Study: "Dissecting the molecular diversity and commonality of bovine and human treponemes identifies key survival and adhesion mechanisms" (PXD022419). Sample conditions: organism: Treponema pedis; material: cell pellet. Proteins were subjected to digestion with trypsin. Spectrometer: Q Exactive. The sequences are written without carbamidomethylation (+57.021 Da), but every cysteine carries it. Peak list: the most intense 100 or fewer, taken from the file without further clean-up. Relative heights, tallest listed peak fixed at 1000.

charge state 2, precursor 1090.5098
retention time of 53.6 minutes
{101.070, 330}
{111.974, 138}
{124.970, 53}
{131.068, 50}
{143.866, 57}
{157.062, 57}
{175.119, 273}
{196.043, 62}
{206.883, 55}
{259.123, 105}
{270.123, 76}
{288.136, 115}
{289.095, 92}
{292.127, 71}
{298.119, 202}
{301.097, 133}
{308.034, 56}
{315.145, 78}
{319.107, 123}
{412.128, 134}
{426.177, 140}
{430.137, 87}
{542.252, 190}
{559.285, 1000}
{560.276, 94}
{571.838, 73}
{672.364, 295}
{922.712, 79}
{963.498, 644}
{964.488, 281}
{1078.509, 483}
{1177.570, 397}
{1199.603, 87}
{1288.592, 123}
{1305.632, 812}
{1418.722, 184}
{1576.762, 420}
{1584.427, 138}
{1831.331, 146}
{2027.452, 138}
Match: EWQCGTIQVDYQLPSAER
ID confidence: 90%
Modifications: only the fixed ones
Elemental formula: C94H142N26O32S
Error: +2.1 ppm
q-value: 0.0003
Interpreted peaks: 175.119 = y(1) | 559.285 = y(5) | 672.364 = y(6) | 963.498 = y(8) | 1078.509 = y(9) | 1177.570 = y(10) | 1305.632 = y(11) | 1418.722 = y(12) | 1576.762 = y(14) | 542.252 = y(5)-NH3 | 1288.592 = y(11)-NH3 | 298.119 = b(2)-H2O | 426.177 = b(3)-H2O | 288.136 = a(2) | 289.095 = int QC | 292.127 = int YQ | 301.097 = int CGT-H2O | 315.145 = int WQ | 319.107 = int CGT | 101.070 = immonium Q